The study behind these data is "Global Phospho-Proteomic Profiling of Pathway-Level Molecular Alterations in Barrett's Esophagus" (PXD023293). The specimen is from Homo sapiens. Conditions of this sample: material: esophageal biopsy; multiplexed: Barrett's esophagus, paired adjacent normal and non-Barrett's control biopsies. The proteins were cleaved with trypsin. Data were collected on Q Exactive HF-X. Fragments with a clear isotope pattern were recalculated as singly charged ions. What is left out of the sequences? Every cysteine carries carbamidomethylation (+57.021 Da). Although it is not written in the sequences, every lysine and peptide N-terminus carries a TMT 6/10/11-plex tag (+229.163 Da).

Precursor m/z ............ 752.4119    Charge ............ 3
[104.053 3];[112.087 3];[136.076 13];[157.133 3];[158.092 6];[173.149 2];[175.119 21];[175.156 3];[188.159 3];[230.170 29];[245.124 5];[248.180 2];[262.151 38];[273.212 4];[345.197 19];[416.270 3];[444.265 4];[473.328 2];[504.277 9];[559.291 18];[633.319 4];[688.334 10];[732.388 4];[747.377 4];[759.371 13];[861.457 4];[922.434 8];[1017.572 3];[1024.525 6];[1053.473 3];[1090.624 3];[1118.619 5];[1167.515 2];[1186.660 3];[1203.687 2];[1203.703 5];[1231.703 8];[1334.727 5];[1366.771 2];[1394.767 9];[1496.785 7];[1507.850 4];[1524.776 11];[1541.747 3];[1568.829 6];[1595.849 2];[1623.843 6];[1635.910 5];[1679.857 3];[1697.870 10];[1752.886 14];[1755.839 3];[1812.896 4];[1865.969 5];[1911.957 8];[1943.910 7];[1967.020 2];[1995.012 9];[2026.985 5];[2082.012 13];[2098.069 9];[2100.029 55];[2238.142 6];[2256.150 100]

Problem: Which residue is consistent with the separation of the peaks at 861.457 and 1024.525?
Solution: The residue matching the gap of 163.068 is tyrosine (Y), residue mass 163.063.

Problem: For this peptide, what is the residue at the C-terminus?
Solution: The residue is arginine (R).

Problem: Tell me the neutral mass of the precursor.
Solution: By the relation M = (m/z − 1.00728) × 3, M is 2254.214 Da.

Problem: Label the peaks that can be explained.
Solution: y1 175.119 | y7 861.457 | y8 1024.525 | b1 345.197 | b5 1017.572 | b6 1118.619 | b7 1231.703 | b8 1394.767 | b9 1507.850 | b10 1635.910 | y1-NH3 158.092 | a6 1090.624 | a7 1203.703 | a8 1366.771 | M immonium 104.053 | R-NH3 immonium 112.087 | Y immonium 136.076 | intact tag 230.170

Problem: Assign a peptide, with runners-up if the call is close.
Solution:
1. DNSKNTLYLQMNSLR [0.98]

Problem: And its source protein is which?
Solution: Immunoglobulin heavy variable 3-30-5 (IGHV3-30-5, P0DP03), residues 92 to 106 (not unique: other genes encoding it, 5).

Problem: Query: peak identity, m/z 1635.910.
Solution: The ion b10 accounts for m/z 1635.910: the first 10 residues (DNSKNTLYLQ), charge 1+.

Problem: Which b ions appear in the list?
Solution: b1, b5, b6, b7, b8, b9 and b10.

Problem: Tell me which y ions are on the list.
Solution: y1, y7 and y8.